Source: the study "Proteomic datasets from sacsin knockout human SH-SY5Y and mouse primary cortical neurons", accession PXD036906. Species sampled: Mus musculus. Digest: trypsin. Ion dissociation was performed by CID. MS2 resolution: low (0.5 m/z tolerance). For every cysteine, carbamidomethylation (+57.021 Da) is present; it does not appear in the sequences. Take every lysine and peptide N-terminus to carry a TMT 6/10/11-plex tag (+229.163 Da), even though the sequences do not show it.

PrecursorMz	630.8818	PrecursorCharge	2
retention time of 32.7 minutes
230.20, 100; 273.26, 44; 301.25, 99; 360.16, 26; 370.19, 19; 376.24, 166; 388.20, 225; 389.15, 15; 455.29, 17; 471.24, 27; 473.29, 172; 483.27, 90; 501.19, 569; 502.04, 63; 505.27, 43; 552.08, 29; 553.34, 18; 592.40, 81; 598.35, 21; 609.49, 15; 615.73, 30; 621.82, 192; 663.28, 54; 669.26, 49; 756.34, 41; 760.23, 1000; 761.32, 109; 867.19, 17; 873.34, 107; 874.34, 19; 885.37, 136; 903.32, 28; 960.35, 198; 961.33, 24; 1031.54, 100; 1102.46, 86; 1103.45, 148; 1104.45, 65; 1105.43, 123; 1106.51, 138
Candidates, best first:
#1 ASLPASEK (prob. 99%)
Mods: only the fixed ones
Precursor error: -0.0 ppm
Backbone bonds with an ion: 7 of 7
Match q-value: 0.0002
Protein: G protein-regulated inducer of neurite outgrowth 1 (Gprin1, Q3UNH4)
Neutral mass: 1259.749 Da
Residues whose order the peaks leave open: none
Ion assignments:
mz,ion
376.24,y1 +K
505.27,y2 +E
592.40,y3 +S
663.28,y4 +A
760.23,y5 +P
873.34,y6 +L
960.35,y7 +S
301.25,b1 +A
388.20,b2 +S
501.19,b3 +L
598.35,b4 +P
669.26,b5 +A
756.34,b6 +S
885.37,b7 +E
370.19,b2-H2O
483.27,b3-H2O
273.26,a1
360.16,a2
473.29,a3
621.82,precursor-H2O++
389.15,b2 13C
502.04,b3 13C
761.32,y5 13C
874.34,y6 13C
961.33,y7 13C